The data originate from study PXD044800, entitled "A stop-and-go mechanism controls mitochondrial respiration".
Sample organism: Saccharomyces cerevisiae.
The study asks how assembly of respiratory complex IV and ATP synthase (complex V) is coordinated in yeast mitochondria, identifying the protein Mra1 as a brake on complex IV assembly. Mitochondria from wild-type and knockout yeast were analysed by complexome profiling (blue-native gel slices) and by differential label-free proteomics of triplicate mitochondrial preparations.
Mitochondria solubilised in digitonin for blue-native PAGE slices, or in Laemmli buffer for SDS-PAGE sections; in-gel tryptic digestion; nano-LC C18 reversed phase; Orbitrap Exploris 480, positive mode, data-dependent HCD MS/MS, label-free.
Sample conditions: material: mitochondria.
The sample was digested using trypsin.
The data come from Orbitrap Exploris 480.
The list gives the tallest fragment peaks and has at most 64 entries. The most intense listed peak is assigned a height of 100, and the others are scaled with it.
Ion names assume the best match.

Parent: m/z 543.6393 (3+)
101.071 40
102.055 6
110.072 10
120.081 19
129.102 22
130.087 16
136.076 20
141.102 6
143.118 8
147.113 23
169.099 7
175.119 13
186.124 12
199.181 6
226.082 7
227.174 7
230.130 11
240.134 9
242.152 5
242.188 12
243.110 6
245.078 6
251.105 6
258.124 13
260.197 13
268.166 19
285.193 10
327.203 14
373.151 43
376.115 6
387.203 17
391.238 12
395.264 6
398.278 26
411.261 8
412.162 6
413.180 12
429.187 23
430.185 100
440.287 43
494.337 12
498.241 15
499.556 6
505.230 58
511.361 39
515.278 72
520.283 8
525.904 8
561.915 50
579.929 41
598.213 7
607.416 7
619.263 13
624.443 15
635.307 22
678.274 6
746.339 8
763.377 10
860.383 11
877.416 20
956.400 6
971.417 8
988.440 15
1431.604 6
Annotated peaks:
* 101.071 = Q immonium
* 102.055 = E immonium
* 129.102 = y1-H2O
* 130.087 = y1-NH3
* 147.113 = y1
* 242.188 = y2-H2O
* 260.197 = y2
* 268.166 = b2-NH3
* 285.193 = b2
* 376.115 = internal DEM
* 391.238 = y3
* 398.278 = b3
* 494.337 = b4-NH3
* 511.361 = b4
* 520.283 = y4
* 607.416 = b5-NH3
* 624.443 = b5
* 635.307 = y5
* 746.339 = y6-NH3
* 860.383 = y7-NH3
* 877.416 = y7
* 988.440 = y8-NH3
Rank 1: VK(+57.02)LLIQNQDEMLK
Confidence in the match: 0.35
Lower-ranked matches: (+57.02)-VKLLIQNQDEMLK (prob. 0.20); (+57.02)-VKILIQNQDEMIK (prob. 0.20); something unlisted (prob. 0.25)
Precursor neutral mass: 1627.896 Da